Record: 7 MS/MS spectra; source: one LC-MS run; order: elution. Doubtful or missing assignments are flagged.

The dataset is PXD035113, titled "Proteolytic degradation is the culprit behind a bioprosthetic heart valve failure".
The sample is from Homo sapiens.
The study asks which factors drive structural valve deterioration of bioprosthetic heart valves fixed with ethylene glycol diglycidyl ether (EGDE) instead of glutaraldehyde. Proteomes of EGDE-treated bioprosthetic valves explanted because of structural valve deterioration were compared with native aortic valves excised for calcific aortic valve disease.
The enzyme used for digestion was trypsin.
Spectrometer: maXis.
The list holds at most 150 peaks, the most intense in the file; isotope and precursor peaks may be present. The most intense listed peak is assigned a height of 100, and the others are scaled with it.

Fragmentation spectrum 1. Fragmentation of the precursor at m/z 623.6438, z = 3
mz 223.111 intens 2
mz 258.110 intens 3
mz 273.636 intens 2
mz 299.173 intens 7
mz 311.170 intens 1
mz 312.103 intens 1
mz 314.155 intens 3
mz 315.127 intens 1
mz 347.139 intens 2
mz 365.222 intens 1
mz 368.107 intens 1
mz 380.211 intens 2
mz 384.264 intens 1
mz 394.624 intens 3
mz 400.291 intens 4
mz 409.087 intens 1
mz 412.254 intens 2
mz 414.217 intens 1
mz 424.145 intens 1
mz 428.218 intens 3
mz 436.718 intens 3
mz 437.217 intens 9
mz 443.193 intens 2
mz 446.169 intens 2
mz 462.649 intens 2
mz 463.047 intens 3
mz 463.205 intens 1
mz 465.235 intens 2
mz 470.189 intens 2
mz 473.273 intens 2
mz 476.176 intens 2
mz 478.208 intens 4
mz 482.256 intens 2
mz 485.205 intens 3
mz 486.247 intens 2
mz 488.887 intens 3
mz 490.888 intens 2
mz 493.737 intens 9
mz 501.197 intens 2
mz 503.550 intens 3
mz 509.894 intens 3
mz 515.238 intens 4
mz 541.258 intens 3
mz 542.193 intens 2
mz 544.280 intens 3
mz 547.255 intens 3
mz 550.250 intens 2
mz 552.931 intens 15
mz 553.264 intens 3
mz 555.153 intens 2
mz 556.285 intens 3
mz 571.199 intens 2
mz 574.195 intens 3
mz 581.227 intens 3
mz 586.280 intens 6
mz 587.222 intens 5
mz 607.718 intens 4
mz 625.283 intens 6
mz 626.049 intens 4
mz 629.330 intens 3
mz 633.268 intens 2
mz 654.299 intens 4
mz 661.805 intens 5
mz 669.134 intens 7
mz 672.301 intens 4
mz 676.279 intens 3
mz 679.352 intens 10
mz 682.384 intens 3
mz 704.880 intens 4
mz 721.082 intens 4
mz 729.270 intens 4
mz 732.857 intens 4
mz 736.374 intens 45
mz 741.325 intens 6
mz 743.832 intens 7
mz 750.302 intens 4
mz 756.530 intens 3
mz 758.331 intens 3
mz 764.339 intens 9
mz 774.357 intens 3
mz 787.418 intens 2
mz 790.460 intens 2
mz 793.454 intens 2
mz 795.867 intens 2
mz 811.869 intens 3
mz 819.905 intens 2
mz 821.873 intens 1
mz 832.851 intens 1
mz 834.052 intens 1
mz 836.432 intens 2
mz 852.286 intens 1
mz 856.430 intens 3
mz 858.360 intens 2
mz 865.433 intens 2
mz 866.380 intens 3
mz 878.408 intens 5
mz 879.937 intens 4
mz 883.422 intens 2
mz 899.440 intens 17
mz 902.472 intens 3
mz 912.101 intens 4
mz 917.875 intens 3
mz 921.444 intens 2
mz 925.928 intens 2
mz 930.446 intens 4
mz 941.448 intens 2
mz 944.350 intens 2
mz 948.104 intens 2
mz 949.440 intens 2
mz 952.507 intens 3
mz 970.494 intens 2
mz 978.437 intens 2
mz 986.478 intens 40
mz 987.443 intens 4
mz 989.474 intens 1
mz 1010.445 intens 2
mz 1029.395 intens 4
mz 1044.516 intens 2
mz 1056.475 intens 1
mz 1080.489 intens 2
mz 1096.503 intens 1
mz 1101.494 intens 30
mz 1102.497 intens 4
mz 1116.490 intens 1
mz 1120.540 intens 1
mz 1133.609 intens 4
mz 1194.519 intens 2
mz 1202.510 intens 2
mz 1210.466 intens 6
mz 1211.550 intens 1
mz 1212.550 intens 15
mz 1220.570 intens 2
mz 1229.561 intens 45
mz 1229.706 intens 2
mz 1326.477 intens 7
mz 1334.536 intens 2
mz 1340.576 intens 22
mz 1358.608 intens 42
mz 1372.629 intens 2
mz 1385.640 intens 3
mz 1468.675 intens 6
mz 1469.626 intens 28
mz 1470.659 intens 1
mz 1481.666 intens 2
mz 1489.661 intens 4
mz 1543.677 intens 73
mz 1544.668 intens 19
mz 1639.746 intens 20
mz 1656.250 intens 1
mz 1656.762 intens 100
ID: IVLGQEQDSYGGK(+57.02)FDR
Posterior probability: 0.70
Fragment matches:
y3 +FDR	437.217
y5 +GK(+57.02)	679.352
y6 +G	736.374
y7 +Y	899.440
y8 +S	986.478
y8++	493.737
y9 +D	1101.494
y10 +Q	1229.561
y11 +E	1358.608
y12++ +Q	743.832
y13 +G	1543.677
y14 +L	1656.762
y15++ +V	878.408
b9	970.494
y10-H2O	1211.550
y10-NH3	1212.550
y11-H2O	1340.576
y12-NH3	1469.626
y14-NH3	1639.746
b8-H2O	865.433
internal QE	258.110
internal LGQ	299.173
internal QEQD	501.197
y9 isotope	1102.497
y13 isotope	1544.668

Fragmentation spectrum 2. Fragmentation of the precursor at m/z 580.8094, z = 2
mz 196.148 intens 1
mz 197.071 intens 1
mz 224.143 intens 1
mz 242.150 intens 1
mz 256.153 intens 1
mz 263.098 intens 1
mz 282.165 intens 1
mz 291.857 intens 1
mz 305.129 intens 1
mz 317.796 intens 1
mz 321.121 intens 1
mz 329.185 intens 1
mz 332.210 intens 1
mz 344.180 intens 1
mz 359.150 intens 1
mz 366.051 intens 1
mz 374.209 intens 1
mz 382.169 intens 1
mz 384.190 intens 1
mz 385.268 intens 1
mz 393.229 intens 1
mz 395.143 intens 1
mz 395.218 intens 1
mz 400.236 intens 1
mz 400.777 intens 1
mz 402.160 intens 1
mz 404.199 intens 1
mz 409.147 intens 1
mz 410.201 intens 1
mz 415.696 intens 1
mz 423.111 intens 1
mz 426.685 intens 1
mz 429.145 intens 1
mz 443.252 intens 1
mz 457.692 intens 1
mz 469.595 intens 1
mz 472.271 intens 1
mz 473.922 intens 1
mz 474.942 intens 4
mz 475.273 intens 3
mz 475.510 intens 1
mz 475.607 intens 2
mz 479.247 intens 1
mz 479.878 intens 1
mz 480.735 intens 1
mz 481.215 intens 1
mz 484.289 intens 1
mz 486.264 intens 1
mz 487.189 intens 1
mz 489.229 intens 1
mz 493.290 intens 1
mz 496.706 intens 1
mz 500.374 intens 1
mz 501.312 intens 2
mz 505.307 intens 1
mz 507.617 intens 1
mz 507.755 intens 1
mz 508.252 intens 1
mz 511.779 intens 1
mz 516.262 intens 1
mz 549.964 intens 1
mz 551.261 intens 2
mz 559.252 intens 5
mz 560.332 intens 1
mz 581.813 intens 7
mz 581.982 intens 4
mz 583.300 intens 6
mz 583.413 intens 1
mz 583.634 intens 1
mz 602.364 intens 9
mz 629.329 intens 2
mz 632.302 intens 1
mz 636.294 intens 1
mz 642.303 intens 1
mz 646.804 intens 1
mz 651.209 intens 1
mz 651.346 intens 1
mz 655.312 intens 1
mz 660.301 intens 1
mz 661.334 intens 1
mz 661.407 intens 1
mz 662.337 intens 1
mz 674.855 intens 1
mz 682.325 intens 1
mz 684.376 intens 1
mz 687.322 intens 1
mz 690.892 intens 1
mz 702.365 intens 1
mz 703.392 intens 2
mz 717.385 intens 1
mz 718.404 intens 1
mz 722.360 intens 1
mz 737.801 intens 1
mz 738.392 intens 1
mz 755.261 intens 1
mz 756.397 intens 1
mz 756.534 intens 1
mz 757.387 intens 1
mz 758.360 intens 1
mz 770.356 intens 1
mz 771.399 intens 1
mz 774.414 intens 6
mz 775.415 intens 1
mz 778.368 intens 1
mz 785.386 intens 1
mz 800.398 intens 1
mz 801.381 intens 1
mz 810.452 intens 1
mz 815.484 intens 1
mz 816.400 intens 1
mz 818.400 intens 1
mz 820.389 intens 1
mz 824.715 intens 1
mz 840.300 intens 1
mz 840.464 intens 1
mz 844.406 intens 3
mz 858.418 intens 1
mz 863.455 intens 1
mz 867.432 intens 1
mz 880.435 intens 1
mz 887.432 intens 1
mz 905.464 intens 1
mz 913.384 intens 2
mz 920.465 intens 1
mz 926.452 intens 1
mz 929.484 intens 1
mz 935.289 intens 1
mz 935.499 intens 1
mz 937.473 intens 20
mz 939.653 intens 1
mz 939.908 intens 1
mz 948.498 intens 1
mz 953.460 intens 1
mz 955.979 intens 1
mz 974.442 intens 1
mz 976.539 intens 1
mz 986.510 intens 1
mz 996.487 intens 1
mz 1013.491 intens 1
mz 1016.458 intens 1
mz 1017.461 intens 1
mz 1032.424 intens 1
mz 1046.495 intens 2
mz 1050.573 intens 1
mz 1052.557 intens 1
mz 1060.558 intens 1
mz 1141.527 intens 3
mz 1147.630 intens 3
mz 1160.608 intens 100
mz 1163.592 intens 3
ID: no peptide assigned

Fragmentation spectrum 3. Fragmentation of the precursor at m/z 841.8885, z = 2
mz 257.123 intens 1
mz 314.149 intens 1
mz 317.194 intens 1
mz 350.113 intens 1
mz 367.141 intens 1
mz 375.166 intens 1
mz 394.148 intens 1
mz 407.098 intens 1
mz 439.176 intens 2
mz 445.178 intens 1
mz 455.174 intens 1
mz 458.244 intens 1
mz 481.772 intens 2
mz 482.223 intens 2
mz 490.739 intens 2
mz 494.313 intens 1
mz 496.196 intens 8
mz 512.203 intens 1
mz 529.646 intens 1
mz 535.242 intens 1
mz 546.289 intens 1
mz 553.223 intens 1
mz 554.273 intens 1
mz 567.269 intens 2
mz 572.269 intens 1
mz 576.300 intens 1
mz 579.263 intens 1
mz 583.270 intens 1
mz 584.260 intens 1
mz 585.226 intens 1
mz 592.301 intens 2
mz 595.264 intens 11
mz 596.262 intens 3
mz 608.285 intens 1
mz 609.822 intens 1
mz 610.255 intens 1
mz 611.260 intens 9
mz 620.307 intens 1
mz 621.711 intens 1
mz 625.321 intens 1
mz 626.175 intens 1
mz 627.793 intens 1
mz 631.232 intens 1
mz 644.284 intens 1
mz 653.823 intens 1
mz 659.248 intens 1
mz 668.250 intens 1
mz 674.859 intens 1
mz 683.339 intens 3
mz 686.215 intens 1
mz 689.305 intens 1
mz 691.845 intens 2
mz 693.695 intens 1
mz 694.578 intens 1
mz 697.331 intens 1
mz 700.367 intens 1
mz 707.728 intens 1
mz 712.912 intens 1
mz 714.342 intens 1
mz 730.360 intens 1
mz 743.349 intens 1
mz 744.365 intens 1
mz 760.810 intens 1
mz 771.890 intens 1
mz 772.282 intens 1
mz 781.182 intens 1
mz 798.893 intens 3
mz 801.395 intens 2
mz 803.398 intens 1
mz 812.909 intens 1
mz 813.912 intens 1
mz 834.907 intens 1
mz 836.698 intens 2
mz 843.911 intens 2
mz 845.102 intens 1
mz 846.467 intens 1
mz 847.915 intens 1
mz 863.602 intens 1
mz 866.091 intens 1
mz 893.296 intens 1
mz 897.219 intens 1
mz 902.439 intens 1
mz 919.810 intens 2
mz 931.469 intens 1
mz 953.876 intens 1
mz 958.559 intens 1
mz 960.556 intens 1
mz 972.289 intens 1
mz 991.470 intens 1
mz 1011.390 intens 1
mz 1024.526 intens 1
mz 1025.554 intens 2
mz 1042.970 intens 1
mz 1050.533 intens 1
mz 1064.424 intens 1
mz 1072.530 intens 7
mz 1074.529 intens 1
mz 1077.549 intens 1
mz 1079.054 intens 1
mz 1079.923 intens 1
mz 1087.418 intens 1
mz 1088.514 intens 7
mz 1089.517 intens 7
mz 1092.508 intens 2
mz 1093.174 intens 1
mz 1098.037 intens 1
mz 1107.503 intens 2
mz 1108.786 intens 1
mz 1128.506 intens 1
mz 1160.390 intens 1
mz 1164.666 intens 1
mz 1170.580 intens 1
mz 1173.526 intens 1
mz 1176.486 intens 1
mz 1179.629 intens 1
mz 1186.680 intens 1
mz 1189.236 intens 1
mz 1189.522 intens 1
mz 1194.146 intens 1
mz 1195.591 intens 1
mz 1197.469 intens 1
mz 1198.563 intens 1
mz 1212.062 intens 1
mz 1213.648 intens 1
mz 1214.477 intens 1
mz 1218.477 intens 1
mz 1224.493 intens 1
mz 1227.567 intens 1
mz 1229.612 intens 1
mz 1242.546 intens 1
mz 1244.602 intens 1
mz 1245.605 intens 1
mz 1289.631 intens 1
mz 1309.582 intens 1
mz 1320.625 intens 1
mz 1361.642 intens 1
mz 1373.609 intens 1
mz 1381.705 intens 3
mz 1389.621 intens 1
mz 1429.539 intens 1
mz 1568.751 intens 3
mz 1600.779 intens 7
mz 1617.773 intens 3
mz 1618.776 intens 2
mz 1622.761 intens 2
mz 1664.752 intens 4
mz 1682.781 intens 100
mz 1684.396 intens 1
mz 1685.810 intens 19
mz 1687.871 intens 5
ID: DWHGVP(+15.99)GQVDAAMAGR
Posterior probability: 0.25
Fragment matches:
y6	576.300
y11	1088.514
y13 +GV	1244.602
b3 +DWH	439.176
b4 +G	496.196
b5 +V	595.264
b10	1107.503
y12-NH3	1170.580
y13-NH3	1227.567
a5	567.269
p	1682.781
b5 isotope	596.262
y11 isotope	1089.517
y13 isotope	1245.605

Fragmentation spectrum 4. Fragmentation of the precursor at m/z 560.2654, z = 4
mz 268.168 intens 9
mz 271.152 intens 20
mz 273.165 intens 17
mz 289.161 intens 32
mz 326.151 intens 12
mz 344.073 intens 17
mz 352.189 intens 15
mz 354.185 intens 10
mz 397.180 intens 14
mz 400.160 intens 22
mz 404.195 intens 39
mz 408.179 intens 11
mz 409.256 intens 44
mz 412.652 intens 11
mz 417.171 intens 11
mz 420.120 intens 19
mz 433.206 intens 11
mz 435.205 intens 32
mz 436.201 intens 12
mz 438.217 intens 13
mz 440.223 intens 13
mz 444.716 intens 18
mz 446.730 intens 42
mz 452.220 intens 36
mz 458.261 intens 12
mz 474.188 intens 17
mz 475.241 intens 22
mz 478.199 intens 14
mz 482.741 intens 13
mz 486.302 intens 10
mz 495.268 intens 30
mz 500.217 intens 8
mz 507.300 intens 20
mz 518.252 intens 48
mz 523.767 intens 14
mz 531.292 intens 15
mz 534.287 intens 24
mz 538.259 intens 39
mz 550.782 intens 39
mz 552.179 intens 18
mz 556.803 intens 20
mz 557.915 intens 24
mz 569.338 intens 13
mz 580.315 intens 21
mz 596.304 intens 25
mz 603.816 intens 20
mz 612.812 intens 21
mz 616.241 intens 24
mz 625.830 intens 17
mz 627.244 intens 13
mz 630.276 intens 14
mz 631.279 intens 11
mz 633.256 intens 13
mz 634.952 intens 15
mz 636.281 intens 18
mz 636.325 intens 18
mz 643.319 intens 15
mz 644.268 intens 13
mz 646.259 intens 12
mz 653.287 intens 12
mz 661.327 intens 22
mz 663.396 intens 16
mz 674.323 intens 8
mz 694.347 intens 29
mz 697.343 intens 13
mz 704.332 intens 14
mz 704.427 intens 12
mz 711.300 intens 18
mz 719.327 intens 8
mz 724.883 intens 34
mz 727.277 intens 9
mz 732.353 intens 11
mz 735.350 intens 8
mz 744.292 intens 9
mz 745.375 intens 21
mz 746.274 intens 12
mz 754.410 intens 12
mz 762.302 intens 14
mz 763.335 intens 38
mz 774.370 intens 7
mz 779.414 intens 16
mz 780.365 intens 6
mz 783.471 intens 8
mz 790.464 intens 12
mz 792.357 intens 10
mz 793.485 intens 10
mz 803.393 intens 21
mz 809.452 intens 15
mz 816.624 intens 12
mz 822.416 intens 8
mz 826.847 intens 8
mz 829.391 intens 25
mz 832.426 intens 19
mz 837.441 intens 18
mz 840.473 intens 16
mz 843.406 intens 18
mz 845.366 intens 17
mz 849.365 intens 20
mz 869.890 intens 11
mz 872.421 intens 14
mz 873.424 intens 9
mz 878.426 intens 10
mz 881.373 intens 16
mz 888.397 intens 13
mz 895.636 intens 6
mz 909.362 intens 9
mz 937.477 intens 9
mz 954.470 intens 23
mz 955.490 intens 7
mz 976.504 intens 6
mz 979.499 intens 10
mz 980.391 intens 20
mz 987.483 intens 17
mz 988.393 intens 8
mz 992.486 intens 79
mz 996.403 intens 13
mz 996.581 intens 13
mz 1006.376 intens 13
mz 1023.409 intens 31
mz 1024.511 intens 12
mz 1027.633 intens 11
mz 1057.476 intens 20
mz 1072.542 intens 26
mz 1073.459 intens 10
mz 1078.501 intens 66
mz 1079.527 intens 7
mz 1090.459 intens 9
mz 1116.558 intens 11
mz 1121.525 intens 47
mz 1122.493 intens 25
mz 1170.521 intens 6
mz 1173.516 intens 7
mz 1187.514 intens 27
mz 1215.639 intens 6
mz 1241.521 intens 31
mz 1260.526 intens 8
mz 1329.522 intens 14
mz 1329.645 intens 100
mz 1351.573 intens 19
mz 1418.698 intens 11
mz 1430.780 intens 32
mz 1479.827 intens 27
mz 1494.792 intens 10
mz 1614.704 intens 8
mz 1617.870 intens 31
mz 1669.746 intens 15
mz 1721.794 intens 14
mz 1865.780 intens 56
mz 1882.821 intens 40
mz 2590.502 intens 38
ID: EIINVGHS(-18.01)FHVNFEDNDNR
Posterior probability: 0.45
Not ruled out: E(-18.01)IINVGHSFHVNFEDNDNR, 0.35
Fragment matches for the leading candidate:
y2 +NR	289.161
y3 +D	404.195
y5 +DN	633.256
y6 +E	762.302
y7 +F	909.362
y8 +N	1023.409
y9 +V	1122.493
y10++ +H	630.276
y16	1882.821
b5	569.338
b8 +GHS(-18.01)	832.426
b9 +F	979.499
b10 +H	1116.558
b11 +V	1215.639
b12 +N	1329.645
b14++ +FE	803.393
y2-H2O	271.152
y4-H2O	500.217
y5-NH3	616.241
y6-H2O	744.292
y8-NH3	1006.376
y10-H2O	1241.521
y14-NH3++	826.847
y16-NH3	1865.780

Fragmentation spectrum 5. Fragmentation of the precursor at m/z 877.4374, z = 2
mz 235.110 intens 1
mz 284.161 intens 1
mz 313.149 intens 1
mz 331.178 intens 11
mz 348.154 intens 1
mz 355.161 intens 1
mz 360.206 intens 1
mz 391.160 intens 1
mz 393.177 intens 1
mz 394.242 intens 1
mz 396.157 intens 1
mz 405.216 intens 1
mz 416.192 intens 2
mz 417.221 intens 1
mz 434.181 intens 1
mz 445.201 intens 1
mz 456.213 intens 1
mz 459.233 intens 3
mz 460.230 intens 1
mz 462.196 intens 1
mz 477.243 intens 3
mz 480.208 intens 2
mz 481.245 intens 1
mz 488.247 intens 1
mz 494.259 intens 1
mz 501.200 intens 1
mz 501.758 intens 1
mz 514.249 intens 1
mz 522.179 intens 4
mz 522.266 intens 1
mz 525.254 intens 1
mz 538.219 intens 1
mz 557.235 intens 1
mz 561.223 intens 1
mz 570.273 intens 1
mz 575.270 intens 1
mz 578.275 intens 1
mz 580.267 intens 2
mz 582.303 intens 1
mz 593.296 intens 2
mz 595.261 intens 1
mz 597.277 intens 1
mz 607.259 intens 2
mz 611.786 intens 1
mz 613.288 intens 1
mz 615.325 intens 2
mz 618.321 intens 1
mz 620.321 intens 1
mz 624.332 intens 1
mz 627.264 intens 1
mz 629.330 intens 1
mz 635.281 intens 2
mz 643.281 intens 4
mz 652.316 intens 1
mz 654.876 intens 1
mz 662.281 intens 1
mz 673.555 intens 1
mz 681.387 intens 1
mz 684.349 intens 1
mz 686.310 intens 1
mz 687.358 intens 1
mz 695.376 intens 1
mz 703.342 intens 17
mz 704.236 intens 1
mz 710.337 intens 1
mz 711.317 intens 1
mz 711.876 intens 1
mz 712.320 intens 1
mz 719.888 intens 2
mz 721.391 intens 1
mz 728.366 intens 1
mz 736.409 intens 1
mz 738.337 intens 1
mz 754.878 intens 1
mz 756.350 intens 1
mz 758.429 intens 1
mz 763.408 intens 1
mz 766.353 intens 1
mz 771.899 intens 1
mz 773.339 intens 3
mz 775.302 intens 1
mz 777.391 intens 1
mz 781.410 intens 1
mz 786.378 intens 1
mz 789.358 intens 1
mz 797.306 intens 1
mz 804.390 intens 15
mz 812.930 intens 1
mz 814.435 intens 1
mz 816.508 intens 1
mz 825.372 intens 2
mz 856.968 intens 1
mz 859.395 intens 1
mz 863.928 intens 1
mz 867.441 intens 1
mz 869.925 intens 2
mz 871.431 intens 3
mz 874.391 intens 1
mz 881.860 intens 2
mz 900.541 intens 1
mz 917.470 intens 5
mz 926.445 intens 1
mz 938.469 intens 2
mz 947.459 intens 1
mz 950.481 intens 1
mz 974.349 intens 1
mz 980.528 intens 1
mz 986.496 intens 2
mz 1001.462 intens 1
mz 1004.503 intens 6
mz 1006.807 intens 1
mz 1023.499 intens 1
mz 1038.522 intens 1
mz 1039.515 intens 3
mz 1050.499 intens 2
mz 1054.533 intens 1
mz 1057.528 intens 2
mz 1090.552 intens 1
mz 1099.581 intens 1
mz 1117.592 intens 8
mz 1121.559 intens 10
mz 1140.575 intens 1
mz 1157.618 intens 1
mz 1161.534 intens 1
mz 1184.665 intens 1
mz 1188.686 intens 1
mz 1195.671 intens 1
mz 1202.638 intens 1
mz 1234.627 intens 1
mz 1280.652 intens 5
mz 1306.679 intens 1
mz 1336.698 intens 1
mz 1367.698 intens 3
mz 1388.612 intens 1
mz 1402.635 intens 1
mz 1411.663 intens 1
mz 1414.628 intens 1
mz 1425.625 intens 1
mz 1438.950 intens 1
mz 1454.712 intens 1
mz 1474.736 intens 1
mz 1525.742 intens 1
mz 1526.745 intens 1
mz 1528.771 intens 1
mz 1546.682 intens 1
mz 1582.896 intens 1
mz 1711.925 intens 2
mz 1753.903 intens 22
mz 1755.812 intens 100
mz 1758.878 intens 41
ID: unassigned

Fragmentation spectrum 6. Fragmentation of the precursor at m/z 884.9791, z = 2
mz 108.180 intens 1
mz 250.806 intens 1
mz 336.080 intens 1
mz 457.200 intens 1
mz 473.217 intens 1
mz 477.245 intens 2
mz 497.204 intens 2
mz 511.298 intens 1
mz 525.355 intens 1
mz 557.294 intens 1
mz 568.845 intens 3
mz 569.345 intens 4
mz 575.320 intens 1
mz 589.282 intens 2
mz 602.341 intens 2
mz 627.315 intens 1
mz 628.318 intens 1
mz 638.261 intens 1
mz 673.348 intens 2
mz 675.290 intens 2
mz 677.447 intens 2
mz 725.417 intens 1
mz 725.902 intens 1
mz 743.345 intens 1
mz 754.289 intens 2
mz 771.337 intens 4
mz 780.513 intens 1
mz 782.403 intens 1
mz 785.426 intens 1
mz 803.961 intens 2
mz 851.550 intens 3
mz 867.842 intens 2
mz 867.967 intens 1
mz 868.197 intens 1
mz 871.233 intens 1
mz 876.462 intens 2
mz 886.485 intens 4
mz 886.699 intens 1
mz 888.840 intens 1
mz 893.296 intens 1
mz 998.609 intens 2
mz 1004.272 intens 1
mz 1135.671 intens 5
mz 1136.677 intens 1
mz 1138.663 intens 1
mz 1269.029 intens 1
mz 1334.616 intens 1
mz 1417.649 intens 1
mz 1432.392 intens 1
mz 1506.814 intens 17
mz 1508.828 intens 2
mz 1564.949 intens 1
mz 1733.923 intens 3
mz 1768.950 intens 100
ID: YVGGQEHFAH(+15.99)LLILR
Posterior probability: 0.35
Fragment matches:
y6	780.513
y7 +A	851.550
y8 +F	998.609
y9 +H	1135.671
y13	1506.814
b7	771.337
a7	743.345
p-NH3++	876.462
p	1768.950
y9 isotope	1136.677

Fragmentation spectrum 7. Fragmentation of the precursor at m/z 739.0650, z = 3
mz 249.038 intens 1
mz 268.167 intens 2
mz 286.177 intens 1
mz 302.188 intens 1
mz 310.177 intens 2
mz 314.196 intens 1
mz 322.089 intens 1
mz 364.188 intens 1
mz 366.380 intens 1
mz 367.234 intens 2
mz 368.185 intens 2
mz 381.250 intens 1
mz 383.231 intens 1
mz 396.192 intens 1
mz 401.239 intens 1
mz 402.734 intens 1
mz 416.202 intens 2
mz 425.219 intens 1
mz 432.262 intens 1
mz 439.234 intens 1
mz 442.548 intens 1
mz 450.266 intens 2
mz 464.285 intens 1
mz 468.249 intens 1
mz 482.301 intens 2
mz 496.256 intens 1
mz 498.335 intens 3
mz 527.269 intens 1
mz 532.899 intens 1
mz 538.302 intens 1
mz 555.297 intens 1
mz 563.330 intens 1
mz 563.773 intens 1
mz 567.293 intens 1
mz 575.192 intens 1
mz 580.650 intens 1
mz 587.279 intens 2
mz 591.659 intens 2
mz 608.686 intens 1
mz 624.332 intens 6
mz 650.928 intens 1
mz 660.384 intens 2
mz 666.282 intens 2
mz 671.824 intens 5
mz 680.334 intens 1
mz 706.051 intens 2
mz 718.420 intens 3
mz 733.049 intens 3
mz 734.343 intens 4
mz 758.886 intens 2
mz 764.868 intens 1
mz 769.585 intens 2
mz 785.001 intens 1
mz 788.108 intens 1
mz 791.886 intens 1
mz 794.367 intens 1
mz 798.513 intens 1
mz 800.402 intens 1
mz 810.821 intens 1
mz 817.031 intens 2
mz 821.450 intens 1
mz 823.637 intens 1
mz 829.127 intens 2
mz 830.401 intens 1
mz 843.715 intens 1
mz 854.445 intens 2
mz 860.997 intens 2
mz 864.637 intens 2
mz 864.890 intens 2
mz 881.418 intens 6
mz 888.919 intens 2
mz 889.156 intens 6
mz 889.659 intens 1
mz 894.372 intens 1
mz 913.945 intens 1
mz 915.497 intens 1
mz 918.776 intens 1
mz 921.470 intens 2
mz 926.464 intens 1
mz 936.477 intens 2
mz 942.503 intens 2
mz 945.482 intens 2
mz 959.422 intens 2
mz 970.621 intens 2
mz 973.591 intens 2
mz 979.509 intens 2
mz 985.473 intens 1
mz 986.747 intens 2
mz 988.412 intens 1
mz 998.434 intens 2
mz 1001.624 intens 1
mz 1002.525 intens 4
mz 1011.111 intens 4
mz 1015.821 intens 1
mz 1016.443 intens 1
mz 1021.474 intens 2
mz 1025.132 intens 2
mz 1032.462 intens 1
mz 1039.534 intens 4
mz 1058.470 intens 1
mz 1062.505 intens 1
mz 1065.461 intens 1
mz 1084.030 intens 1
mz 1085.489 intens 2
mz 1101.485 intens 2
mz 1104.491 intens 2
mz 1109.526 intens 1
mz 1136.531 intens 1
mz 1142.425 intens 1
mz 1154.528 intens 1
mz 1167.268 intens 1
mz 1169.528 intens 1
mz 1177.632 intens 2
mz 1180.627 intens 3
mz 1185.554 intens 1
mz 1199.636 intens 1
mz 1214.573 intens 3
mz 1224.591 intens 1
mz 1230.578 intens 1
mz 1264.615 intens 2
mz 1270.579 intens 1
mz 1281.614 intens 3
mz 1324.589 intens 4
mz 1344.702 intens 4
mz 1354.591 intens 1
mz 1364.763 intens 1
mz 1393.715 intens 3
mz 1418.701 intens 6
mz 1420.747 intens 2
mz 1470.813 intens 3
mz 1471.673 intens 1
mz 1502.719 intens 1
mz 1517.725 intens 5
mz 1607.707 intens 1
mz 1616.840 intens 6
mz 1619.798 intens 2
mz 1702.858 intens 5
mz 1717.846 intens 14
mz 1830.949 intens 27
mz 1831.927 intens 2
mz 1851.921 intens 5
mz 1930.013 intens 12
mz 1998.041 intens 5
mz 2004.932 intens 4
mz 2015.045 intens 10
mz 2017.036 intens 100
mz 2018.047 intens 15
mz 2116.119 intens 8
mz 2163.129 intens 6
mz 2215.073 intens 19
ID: VVSVLTVVHQDWLN(+0.98)GKEYK
Posterior probability: 0.95
Not ruled out: VVSVLTVVHQ(+0.98)DWLNGKEYK, 0.05
Fragment matches for the leading candidate:
y2 +YK	310.177
y5 +GKE	624.332
y10	1281.614
y12 +VH	1517.725
y13 +V	1616.840
y14 +T	1717.846
y15 +L	1830.949
y16 +V	1930.013
y17 +S	2017.036
y18 +V	2116.119
b3 +VVS	286.177
b5 +VL	498.335
y9-NH3	1136.531
y13-NH3++	800.402
b3-H2O	268.167
b4-H2O	367.234
p-H2O+++	733.049
internal SVLT	401.239
y17 isotope	2018.047